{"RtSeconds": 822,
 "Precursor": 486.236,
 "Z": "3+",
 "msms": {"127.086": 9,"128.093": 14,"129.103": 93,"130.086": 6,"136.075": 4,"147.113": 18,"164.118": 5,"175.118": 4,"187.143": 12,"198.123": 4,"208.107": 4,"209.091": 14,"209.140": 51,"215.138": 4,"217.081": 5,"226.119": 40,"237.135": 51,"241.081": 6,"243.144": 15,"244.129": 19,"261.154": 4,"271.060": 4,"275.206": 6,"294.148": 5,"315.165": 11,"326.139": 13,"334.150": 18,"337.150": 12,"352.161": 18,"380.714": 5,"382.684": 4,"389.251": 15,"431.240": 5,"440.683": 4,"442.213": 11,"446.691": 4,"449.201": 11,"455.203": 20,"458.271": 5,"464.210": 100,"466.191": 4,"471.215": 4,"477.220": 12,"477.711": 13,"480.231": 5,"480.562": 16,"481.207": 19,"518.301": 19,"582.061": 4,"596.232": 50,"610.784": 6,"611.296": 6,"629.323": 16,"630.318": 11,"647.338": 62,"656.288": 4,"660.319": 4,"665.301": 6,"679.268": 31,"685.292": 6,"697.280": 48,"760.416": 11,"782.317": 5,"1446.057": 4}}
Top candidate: HVDEDTIEENKK, high, 99%
Modified residues: none
Formula: C60H97N17O25
Cleavages seen: 11 of 11
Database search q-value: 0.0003
Protein: Uncharacterized protein DDB_G0290685 (DDB_G0290685, Q54G14)
Species: Dictyostelium discoideum
Observed mass: 1455.686 Da
Order not fixed by the main ion series: none
Annotation: y1-H2O at 129.103; y1-NH3 at 130.086; y1 at 147.113; internal TI-CO at 187.143; a2 at 209.140; internal TI at 215.138; internal DT at 217.081; b2 at 237.135; internal NK at 243.144; y2 at 275.206; y5-H2O 2+ at 315.165; b3-H2O at 334.150; b3 at 352.161; y6 2+ at 380.714; y3 at 389.251; y7 2+ at 431.240; precursor-H2O 3+ at 480.231; precursor-NH3 3+ at 480.562; b4 at 481.207; y4 at 518.301; b5 at 596.232; y10 2+ at 610.784; y5-H2O at 629.323; y5-NH3 at 630.318; y5 at 647.338; y11 2+ at 660.319; b6-H2O at 679.268; b6 at 697.280; y6 at 760.416

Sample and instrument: Source organism: Dictyostelium discoideum. O-fucosylated proteins of Dictyostelium discoideum slugs were captured by immunoprecipitation with anti-O-Ser-fucose antibodies. Wild-type AX3 was compared with a spy knockout lacking the O-fucosyltransferase, using three biological replicates with three technical replicates each. The sample: strain: AX3; genotype: wild type; treatment: immunoprecipitation with anti-O-Ser-fucose antibody; extract: anti-FOS immunoprecipitate. The protease used was trypsin. Acquired on Q Exactive Plus with HCD.